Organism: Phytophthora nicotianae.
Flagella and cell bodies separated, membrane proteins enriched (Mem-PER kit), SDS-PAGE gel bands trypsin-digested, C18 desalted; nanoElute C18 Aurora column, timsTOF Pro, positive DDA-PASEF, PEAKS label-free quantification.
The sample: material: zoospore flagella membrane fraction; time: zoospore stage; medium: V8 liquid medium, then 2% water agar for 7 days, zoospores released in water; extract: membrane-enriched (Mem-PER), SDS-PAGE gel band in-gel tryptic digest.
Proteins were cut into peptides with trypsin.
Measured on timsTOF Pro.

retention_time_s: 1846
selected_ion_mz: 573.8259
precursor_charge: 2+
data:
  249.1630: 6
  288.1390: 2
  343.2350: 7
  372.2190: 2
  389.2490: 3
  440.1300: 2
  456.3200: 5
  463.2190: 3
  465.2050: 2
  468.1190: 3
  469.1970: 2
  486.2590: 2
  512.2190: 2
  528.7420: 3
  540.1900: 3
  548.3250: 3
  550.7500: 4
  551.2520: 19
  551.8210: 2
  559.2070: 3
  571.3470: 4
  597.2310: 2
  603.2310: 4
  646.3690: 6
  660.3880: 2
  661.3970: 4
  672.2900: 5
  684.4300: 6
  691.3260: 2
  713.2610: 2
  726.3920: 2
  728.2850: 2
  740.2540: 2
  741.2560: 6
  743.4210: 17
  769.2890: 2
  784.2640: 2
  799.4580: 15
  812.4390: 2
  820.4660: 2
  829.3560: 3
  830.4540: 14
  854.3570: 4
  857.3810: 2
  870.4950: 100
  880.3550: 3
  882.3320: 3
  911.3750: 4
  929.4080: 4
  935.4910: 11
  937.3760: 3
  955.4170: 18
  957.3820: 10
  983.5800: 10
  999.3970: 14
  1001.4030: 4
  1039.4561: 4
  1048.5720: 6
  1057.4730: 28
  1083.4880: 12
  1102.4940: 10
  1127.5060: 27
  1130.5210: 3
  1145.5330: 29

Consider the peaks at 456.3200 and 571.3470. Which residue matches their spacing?
That is a gap of 115.0270, so it matches aspartate (D) (residue mass 115.0269).

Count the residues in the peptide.
Residues: 10.

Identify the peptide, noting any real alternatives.
YIADLDIPVK
Est. probability: 99%

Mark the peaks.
[(249.1630, "a2+"), (343.2350, "y3+"), (456.3200, "y4+"), (463.2190, "b4+"), (571.3470, "y5+"), (684.4300, "y6+"), (691.3260, "b6+"), (799.4580, "y7+"), (870.4950, "y8+"), (983.5800, "y9+")]

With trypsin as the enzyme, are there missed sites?
None present.

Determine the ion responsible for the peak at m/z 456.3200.
Identity of m/z 456.3200: y4+ - the last 4 residues (IPVK), charge 1+.

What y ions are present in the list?
y3, y4, y5, y6, y7, y8 and y9.

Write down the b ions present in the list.
b4 and b6.